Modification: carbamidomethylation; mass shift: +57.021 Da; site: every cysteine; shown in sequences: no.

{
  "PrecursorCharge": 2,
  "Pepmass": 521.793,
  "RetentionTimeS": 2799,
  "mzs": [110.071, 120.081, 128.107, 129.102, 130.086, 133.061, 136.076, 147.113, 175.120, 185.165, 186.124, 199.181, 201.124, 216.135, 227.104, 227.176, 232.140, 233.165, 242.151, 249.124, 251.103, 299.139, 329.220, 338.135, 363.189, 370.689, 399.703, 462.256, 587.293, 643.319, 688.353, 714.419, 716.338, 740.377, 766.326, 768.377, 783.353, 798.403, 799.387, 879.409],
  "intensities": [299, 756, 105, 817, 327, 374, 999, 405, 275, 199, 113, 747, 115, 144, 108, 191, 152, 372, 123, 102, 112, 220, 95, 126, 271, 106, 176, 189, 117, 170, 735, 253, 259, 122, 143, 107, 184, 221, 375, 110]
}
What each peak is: y1 +K = 147.113 | y3 +SE = 363.189 | y4 +V = 462.256 | y6 +PE = 688.353 | b2 +II = 227.176 | y1-H2O = 129.102 | y1-NH3 = 130.086 | y7-H2O = 798.403 | y7-NH3 = 799.387 | y7-H2O++ = 399.703 | a2 = 199.181
Top hit: IIQPEVSEK
How sure: 99%
Elemental formula: C46H79N11O16
Theoretical neutral mass: 1041.5706 Da
From protein: Odorant binding protein (A0A8R1WJM8)
Residues: 43-51
Protein's organism: Bombyx mori
Residues whose order the peaks leave open: P4-E5, S7-E8

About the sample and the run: Sampled organism(s): Bombyx mori. Sample details: material: whole animal; time: egg, freshly laid (white); stage: egg. Digestion protease: trypsin. The instrument in this experiment was Orbitrap Exploris 480; ions were fragmented by HCD.